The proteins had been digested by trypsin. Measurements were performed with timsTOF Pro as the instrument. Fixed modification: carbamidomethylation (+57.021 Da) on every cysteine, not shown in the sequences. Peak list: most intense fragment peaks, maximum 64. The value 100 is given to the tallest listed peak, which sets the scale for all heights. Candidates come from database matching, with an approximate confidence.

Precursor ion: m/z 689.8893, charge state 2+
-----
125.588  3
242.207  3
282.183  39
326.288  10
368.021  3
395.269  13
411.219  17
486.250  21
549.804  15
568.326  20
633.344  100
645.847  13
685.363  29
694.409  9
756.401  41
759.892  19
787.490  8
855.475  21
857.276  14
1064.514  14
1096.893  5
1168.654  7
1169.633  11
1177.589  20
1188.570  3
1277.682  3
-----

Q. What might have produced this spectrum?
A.
  IPALEVASLYFR (very high)

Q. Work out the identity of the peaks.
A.
y(5) 685.363
y(6) 756.401
y(7) 855.475
y(10) 1168.654
y(11)^2 633.344
b(3) 282.183
b(4) 395.269
b(7) 694.409